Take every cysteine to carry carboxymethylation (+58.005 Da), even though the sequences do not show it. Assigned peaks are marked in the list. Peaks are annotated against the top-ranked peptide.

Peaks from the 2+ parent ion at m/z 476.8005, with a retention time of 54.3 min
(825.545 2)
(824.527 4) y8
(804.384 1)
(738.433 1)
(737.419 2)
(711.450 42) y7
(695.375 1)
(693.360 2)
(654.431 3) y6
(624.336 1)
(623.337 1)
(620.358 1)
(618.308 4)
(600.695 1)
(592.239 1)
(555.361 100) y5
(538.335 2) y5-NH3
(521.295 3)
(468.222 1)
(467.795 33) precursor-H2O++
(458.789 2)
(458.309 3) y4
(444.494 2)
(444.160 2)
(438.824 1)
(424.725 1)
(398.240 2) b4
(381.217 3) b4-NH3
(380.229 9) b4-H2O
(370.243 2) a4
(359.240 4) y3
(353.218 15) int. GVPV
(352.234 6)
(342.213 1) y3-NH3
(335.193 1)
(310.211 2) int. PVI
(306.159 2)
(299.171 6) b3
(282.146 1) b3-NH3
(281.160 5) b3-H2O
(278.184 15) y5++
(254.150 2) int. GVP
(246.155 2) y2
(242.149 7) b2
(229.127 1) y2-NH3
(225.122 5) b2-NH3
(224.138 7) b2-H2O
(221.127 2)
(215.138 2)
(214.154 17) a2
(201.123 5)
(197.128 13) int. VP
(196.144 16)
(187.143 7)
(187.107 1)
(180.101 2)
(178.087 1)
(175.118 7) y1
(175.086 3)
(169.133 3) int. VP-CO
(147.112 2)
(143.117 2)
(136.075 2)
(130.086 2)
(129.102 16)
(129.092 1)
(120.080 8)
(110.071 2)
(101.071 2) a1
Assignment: QLGVPVIAR
Conf.: confident
Also possible: nothing close
Elemental formula: C43H77N13O11
Calculated monoisotopic mass: 951.5866 Da
Error: -0.1 ppm
Backbone bonds with an ion: 8 of 8
Observed mass: 951.586 Da
Residues the ladder does not order: none

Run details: The specimen is from Sus scrofa. Sample details: material: vocal fold; treatment: decellularized. Proteins were digested with trypsin. These spectra were measured on Orbitrap Fusion.